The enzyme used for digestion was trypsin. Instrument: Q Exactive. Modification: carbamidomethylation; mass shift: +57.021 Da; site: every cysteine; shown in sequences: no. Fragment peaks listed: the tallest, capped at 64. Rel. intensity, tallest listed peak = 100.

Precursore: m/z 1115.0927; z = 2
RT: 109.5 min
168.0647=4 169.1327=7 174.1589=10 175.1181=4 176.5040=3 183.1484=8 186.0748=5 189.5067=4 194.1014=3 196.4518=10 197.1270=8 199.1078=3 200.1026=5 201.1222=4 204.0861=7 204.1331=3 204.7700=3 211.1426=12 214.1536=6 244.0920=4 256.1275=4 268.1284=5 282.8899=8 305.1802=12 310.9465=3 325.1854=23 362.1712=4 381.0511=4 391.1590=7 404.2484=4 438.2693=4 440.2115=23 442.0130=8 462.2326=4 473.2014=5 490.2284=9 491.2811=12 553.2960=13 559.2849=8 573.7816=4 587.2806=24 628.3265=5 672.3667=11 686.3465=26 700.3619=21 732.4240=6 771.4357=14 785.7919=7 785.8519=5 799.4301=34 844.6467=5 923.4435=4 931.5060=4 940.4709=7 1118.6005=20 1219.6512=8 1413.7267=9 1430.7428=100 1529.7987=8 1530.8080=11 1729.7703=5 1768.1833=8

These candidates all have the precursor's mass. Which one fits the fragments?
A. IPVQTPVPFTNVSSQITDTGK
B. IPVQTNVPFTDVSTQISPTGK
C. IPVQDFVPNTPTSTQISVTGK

The answer is C. Matching the b and y ions to the spectrum gives 4 for A, 4 for B and 14 for C.

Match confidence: 0.99
Identified fragments: y14+ = 1430.7428; b7+ = 799.4301; int(PVQDFV) = 686.3465; int(PVQDF) = 587.2806; int(PVQ) = 325.1854; int(PVQD) = 440.2115; b6+ = 700.3619; y11+ = 1118.6005; a7+ = 771.4357; b5+ = 553.2960; y5+ = 491.2811; y3+ = 305.1802; b2+ = 211.1426; y15+ 13C = 1530.8080; a6+ = 672.3667; y14-NH3+ = 1413.7267; int(VQDF) = 490.2284; y15+ = 1529.7987; a2+ = 183.1484; int(PV) = 197.1270; y12+ = 1219.6512; int(PV-CO) = 169.1327; int(QDF) = 391.1590; y7+ = 732.4240; int(PTSTQI) = 628.3265; int(QD) = 244.0920; int(IS) = 201.1222; y4+ = 404.2484; b4+ = 438.2693; int(DFV) = 362.1712; y2+ = 204.1331; int(TP) = 199.1078